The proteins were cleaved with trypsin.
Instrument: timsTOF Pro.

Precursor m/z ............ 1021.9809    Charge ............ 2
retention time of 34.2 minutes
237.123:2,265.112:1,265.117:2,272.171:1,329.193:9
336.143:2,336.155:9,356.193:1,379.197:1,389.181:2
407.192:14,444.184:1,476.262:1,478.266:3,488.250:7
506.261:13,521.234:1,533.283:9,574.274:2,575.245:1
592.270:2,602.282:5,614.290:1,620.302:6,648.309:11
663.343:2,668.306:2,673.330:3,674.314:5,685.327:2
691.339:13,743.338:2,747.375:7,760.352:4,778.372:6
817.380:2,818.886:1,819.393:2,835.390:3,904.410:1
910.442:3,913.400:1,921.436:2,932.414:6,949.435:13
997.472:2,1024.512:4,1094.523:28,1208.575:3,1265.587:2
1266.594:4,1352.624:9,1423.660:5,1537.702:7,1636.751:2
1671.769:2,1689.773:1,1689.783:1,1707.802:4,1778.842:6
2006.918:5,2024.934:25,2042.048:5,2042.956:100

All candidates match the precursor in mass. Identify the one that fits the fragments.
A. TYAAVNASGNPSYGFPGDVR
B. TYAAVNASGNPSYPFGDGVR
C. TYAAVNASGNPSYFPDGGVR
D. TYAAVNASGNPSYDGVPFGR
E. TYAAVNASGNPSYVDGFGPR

E
How many b and y ions match? 22 for A, 22 for B, 22 for C, 23 for D and 27 for E.

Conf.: 99%
Peak annotations:
272.171 → y2
329.193 → y3
476.262 → y4
533.283 → y5
648.309 → y6
747.375 → y7
910.442 → y8
997.472 → y9
1094.523 → y10
1208.575 → y11
1265.587 → y12
1352.624 → y13
1423.660 → y14
1537.702 → y15
1636.751 → y16
818.886 → y16(2+)
1707.802 → y17
1778.842 → y18
265.117 → b2
336.155 → b3
407.192 → b4
506.261 → b5
620.302 → b6
691.339 → b7
778.372 → b8
835.390 → b9
949.435 → b10
668.306 → y13-17(2+)
1689.783 → y17-18
389.181 → b4-18
488.250 → b5-18
673.330 → b7-18
674.314 → b7-17
817.380 → b9-18
932.414 → b10-17
237.123 → a2
379.197 → a4
478.266 → a5
663.343 → a7
921.436 → a10
2042.956 → precursor
356.193 → AAVN internal
819.393 → y16(2+) M+1